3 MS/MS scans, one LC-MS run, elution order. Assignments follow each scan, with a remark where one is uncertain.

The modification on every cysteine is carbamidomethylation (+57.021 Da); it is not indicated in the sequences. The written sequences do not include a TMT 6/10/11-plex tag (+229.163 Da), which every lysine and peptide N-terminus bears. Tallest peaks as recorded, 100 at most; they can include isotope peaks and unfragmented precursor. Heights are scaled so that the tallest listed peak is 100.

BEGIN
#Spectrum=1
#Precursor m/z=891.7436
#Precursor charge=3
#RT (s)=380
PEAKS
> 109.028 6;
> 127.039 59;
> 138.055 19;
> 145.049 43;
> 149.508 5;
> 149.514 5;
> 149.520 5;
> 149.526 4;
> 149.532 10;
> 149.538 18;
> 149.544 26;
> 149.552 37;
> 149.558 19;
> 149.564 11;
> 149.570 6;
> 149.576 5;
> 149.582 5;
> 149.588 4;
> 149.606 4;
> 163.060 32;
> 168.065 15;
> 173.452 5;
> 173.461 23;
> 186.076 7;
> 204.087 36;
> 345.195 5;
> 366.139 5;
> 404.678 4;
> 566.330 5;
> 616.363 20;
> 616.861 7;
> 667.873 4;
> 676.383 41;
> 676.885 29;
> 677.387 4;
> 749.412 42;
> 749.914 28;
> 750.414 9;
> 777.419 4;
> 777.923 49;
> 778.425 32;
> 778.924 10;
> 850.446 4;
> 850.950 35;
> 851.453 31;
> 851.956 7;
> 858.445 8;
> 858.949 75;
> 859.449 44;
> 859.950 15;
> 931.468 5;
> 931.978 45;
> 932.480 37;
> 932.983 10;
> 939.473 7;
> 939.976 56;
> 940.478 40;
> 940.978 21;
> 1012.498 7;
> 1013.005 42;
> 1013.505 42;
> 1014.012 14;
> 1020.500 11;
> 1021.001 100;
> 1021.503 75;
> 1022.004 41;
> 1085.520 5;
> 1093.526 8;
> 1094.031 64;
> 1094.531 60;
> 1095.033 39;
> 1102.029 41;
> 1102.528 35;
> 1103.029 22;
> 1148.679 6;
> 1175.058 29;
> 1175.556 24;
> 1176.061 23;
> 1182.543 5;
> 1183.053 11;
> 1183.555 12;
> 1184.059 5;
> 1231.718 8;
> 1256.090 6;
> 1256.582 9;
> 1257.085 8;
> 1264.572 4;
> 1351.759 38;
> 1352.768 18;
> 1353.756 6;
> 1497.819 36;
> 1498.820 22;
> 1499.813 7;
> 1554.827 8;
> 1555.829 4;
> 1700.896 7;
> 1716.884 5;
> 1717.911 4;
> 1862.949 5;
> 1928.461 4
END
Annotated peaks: nothing assigned
Best hit: unidentified

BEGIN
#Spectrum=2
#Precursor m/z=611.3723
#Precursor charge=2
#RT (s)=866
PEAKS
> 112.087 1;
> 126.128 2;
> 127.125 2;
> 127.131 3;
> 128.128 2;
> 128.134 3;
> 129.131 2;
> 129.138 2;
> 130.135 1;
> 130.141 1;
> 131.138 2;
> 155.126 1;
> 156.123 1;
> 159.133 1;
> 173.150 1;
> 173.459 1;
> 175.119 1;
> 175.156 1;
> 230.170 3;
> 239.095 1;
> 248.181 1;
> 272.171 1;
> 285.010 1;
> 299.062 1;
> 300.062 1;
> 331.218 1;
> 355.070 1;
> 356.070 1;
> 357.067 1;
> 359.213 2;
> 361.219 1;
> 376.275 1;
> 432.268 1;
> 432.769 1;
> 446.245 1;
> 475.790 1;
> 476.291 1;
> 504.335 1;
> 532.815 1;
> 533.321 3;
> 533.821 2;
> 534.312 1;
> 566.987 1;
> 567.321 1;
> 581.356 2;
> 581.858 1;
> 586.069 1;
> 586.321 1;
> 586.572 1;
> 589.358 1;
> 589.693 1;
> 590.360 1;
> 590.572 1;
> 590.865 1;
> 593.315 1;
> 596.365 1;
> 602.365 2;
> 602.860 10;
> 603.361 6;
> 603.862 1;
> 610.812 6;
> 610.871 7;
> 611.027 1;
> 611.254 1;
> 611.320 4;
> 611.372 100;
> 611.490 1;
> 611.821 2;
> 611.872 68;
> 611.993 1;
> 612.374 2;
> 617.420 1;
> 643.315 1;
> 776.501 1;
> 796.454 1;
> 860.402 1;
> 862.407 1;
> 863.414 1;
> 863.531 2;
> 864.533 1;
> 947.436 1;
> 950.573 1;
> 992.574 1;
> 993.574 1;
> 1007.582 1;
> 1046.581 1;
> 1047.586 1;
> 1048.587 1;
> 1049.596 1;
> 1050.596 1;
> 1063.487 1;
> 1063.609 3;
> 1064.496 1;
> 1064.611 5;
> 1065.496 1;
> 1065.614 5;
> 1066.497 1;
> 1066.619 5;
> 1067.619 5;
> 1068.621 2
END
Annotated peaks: nothing assigned
Best hit: no confident match

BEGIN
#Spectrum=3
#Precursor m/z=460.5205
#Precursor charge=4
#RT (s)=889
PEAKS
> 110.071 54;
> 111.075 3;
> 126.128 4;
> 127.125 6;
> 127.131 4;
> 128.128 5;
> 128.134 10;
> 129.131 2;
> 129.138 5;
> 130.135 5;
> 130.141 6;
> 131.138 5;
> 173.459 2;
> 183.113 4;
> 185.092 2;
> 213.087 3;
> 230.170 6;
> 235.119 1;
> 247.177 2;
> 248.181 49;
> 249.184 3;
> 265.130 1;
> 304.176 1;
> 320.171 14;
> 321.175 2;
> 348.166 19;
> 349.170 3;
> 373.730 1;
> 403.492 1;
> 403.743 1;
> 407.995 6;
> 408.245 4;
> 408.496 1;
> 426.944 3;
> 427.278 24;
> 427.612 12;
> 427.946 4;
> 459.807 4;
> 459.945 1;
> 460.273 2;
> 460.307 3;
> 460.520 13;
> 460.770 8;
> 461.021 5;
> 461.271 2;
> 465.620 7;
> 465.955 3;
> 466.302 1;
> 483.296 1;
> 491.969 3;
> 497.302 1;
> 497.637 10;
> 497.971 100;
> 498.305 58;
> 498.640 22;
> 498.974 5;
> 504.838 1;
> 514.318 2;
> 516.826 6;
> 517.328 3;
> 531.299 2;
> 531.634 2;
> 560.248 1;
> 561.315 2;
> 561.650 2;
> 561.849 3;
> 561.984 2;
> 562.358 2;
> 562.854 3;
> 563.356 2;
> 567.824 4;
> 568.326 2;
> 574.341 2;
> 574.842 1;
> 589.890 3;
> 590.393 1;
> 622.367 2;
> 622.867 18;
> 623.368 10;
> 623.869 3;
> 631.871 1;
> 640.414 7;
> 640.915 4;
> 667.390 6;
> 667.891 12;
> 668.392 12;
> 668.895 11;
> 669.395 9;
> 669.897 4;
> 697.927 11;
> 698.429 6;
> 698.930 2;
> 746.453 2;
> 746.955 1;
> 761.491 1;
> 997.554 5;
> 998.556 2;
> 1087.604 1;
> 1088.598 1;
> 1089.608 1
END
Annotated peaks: nothing assigned
Best hit: unidentified

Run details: The material is from Homo sapiens. Sample details: material: sperm from semen; clinical group: normal. Enzyme used for proteolysis: trypsin. For these measurements the instrument was Orbitrap Fusion and fragmentation was done by HCD.